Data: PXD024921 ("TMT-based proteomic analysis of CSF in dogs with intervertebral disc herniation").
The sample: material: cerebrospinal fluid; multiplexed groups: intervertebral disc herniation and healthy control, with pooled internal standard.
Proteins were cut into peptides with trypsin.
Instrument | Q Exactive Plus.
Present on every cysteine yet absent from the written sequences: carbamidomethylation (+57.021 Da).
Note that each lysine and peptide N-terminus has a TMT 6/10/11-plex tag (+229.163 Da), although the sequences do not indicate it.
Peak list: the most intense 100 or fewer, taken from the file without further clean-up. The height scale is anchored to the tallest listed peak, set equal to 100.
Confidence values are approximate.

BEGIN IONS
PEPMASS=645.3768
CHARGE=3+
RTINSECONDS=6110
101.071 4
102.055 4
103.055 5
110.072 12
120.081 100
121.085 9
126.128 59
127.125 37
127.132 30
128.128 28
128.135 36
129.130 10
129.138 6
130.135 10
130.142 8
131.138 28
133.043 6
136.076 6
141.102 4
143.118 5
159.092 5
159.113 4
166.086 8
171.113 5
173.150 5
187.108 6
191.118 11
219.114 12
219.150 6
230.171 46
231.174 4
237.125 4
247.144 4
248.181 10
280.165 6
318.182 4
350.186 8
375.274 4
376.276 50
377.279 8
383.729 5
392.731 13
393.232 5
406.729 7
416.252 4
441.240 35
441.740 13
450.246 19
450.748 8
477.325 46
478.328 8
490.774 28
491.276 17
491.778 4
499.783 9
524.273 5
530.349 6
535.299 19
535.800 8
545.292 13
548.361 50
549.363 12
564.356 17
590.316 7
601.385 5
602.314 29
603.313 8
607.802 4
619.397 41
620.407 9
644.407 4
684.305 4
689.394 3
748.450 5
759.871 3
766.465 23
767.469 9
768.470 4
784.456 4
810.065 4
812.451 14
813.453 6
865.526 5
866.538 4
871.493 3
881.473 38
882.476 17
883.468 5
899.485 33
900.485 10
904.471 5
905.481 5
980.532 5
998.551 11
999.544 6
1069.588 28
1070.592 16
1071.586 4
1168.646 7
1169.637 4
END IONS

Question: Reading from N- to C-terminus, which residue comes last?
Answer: It is lysine (K).

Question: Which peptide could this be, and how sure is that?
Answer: WEGPLSVAVFAATK, 99%

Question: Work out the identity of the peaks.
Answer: 120.081 [immonium F]; 126.128 [reporter ion]; 376.276 [y1]; 548.361 [y3]; 230.171 [whole tag]; 477.325 [y2]; 619.397 [y4]; 881.473 [b6-H2O]; 127.125 [reporter ion]; 128.135 [reporter ion]; 899.485 [b6]; 127.132 [reporter ion]; 602.314 [b3]; 1069.588 [b8]; 131.138 [reporter ion]; 128.128 [reporter ion]; 766.465 [y5]; 882.476 [b6-H2O iso1]; 1070.592 [b8 iso1]; 812.451 [b5]; 545.292 [b2]; 219.114 [int(FA)]; 549.363 [y3 iso1]; 998.551 [b7]; 191.118 [int(FA-CO)]; 130.135 [reporter ion]; 900.485 [b6 iso1]; 129.130 [reporter ion]; 121.085 [immonium F iso1]; 767.469 [y5 iso1]; 478.328 [y2 iso1]; 130.142 [reporter ion]; 603.313 [b3 iso1]; 377.279 [y1 iso1]; 1168.646 [b9]; 129.138 [reporter ion]; 813.453 [b5 iso1]; 187.108 [int(SV)]; 219.150 [int(VF-CO)]; 530.349 [y3-H2O]; 159.092 [immonium W]; 601.385 [y4-H2O]; 171.113 [int(VA)]; 865.526 [y6]; 143.118 [int(VA-CO)]; 980.532 [b7-H2O]; 748.450 [y5-H2O]; 102.055 [immonium E]; 318.182 [int(AVF)]; 159.113 [int(SV-CO)]; 416.252 [b1]; 231.174 [whole tag iso1]; 247.144 [int(VF)]; 1071.586 [b8 iso2]; 784.456 [a5]; 768.470 [y5 iso2]; 871.493 [a6]

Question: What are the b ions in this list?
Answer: b1, b2, b3, b5, b6, b7, b8 and b9.

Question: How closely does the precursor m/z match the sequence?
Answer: Error in ppm: +0.4 (calculated m/z 645.3766).